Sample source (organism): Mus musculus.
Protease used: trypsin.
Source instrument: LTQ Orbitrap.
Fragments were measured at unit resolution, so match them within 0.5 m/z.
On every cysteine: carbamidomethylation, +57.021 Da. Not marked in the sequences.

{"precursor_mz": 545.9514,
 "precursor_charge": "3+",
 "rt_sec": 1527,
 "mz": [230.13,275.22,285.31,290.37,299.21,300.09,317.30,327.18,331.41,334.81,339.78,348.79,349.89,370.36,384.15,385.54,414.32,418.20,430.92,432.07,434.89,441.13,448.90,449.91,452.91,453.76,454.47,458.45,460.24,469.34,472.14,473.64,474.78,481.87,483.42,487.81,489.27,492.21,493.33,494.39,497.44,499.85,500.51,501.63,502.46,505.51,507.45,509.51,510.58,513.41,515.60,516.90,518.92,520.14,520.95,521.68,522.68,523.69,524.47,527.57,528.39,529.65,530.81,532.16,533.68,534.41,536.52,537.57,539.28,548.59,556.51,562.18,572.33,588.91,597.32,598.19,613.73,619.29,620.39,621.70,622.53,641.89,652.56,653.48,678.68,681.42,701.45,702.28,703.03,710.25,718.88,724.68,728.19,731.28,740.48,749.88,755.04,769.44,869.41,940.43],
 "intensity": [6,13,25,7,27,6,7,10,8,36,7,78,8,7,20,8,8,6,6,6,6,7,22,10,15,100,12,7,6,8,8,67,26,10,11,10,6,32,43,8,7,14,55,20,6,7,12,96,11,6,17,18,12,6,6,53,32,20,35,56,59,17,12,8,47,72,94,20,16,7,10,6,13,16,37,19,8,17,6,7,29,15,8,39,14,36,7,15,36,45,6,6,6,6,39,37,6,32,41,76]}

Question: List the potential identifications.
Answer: HHGQHVAESPYVLR[Label:13C(6)] (99%)

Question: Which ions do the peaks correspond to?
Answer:
556.51,y4
653.48,y5
740.48,y6
869.41,y7
940.43,y8
588.91,y10++
681.42,y12++
749.88,y13++
500.51,y13+++
275.22,b2
460.24,b4
597.32,b5
299.21,b5++
348.79,b6++
384.15,b7++
492.21,b9++
622.53,b11++
483.42,b9-H2O++
598.19,b5 isotope